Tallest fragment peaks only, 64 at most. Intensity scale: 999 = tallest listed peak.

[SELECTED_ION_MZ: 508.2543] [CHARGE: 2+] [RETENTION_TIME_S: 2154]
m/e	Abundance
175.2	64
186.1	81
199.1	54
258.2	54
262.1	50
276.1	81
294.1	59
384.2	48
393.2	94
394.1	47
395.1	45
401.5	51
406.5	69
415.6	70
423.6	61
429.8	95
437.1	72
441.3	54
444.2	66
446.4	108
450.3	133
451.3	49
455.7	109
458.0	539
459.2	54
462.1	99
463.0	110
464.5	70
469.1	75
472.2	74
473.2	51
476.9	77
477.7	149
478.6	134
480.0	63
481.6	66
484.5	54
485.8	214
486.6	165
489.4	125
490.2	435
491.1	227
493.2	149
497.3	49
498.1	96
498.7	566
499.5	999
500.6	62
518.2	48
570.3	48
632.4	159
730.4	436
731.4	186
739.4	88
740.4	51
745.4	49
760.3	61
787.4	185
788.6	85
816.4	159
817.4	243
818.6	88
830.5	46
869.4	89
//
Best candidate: TPGQADALDK (firm, 99%)
Mods: none
Calculated mass: 1014.4982 Da
Intensity explained: 31%
Bonds covered: 7 of 9
Protein match: Adenylate kinase (adk, Q1D754)
Taxon: Myxococcus xanthus
Neutral mass: 1014.494 Da
Residues whose order the peaks leave open: A5-D6, A7-L8
Peak labels: 199.1 [b_2]; 262.1 [y_2]; 384.2 [b_4]; 437.1 [b_5-H2O]; 446.4 [y_4]; 458.0 [y_9 2+]; 499.5 [precursor-H2O 2+]; 570.3 [b_6]; 632.4 [y_6]; 760.3 [y_7]; 817.4 [y_8]; 818.6 [y_8 M+1]; 869.4 [b_9]

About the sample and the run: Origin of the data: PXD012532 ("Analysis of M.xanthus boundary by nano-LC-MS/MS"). The sample material stems from Myxococcus xanthus DK 1622. Sample details: strain: DK1622; material: colony cells from interaction zone; medium: CTT agar (1.5%); pairing: wild type with wild type (non-boundary); genotype: wild type. The protein sample was treated with trypsin for digestion. Mass spectrometer: LTQ Orbitrap Velos. Fragmentation method: CID. MS2 resolution: low (0.5 m/z tolerance).